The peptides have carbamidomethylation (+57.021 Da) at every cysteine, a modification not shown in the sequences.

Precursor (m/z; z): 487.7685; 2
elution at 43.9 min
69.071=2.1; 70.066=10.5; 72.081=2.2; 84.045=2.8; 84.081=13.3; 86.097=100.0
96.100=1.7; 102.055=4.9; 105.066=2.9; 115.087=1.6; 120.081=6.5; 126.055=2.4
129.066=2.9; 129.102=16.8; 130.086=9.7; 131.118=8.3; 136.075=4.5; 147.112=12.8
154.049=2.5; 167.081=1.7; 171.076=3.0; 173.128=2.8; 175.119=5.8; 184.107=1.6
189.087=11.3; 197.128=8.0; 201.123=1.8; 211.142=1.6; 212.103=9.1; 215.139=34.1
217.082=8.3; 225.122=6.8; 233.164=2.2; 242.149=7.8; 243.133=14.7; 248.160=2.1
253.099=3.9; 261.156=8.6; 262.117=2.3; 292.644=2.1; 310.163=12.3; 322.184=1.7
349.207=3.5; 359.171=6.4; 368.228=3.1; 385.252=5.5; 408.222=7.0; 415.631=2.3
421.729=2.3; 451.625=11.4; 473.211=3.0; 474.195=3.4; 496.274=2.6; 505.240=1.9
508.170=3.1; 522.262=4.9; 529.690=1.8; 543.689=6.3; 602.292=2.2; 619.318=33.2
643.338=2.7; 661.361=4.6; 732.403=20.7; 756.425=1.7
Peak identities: 70.066 = Imm-P, 84.045 = Imm-E-H2O, 84.081 = Imm-K-NH3, 86.097 = Imm-L/I, 102.055 = a1+, 120.081 = Imm-F, 129.102 = y1-H2O+, 130.086 = y1-NH3+, 147.112 = y1+, 184.107 = internal PN-CO, 211.142 = internal IP, 212.103 = internal PN, 215.139 = a2+, 225.122 = b2-H2O+, 243.133 = b2+, 261.156 = y2+, 262.117 = internal NF, 310.163 = y5++, 359.171 = internal PNF, 408.222 = y3+, 473.211 = internal PNFN, 505.240 = y4-NH3+, 522.262 = y4+, 602.292 = y5-NH3+, 619.318 = y5+, 732.403 = y6+
ID: EIIPNFNK
Probability correct: 0.99
Mods: none; Calculated monoisotopic mass: 973.5233 Da; Error: -0.9 ppm; Explained intensity: 70%; Backbone bonds with an ion: 6 of 7

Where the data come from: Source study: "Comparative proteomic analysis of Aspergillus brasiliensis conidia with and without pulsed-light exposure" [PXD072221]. The sample was obtained from Aspergillus brasiliensis CBS 101740. Recorded for this sample: strain: CBS 101740; material: conidia; treatment: untreated control; dose: 0 J/cm2. Proteins were subjected to digestion with trypsin. MS/MS acquired on Q Exactive HF.